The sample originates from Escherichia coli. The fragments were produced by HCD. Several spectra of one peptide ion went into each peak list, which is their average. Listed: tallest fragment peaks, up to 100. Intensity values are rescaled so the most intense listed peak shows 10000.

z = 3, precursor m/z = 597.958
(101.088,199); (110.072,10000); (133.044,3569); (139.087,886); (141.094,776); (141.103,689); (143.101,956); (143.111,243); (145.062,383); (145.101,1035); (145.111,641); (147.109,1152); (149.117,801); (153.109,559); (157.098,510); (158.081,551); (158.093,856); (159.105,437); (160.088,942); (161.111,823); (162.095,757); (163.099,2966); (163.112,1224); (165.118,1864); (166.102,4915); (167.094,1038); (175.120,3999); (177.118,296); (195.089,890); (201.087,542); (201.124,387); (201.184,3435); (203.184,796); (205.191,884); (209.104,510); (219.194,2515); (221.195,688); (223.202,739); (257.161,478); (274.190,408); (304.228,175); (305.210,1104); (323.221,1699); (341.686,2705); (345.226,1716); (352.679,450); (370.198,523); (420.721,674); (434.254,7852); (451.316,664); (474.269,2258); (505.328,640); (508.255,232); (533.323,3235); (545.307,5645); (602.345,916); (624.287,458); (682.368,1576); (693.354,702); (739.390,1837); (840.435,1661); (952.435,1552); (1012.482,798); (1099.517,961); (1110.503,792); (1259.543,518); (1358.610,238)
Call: (itraq8)-EVC(cam)SGDTGHAEAVR (99%)
Formula: C65[13C]7H118N23[15N]O27S
Monoisotopic mass: 1790.8524 Da
Source protein: Peptide methionine sulfoxide reductase MsrA (msrA, P0A744)
Residues: 85-98
Species: Escherichia coli
Order not fixed by the main ion series: G5-D6
Labelled peaks:
175.12	y(1) +R
274.19	y(2) +V
345.23	y(3) +A
474.27	y(4) +E
545.31	y(5) +A
682.37	y(6) +H
341.69	y(6)^2
739.39	y(7) +G
370.20	y(7)^2
840.44	y(8) +T
420.72	y(8)^2
1012.48	y(10) +GD
1099.52	y(11) +S
1259.54	y(12) +C(cam)
1358.61	y(13) +V
434.25	b(1) +(itraq8)-E
533.32	b(2) +V
693.35	b(3) +C(cam)
952.44	b(6) +SGD
1110.50	b(8) +TG
624.29	b(9)^2 +H
158.09	y(1)-NH3
257.16	y(2)-NH3
505.33	a(2)
145.06	int. SG
167.09	int. GH-CO
195.09	int. GH
201.09	int. AE
209.10	int. HA
110.07	immonium H
133.04	immonium C(cam)
305.21	intact tag